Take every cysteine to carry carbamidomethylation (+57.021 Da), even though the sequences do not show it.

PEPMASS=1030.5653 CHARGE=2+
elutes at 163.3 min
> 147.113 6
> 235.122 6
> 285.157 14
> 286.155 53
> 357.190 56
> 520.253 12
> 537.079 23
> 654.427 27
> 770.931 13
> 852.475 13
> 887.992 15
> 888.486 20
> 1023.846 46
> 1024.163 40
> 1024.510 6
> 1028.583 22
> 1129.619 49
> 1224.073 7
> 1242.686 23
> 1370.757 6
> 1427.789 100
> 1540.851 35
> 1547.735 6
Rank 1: VWAYLGQLTSQGGPVKEVK [99%]
Modifications: none
Elemental formula: C95H150N24O27
Theoretical neutral mass: 2059.1102 Da
Matched intensity: 71%
Backbone bonds with an ion: 9 of 18
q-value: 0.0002
Source protein: N-succinylarginine dihydrolase (astB, Q88EI5)
Species: Pseudomonas putida
Observed mass: 2059.116 Da
Stretches of unproven order: V1-W2, S10-V18
Fragment matches:
> 147.113 6 y1
> 235.122 6 none
> 285.157 14 none
> 286.155 53 b2
> 357.190 56 b3
> 520.253 12 b4
> 537.079 23 none
> 654.427 27 none
> 770.931 13 y15 2+
> 852.475 13 y16 2+
> 887.992 15 y17 2+
> 888.486 20 y17 2+ iso1
> 1023.846 46 none
> 1024.163 40 none
> 1024.510 6 none
> 1028.583 22 y10
> 1129.619 49 y11
> 1224.073 7 none
> 1242.686 23 y12
> 1370.757 6 y13
> 1427.789 100 y14
> 1540.851 35 y15
> 1547.735 6 none

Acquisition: Origin (species): Pseudomonas putida KT2440. Recorded for this sample: strain: PaW85 (KT2440 isogenic); material: whole cells; genotype: wild type; medium: M9 glucose + casamino acids; time: mid-log phase. The protease used was trypsin. Acquisition was done on LTQ Orbitrap XL.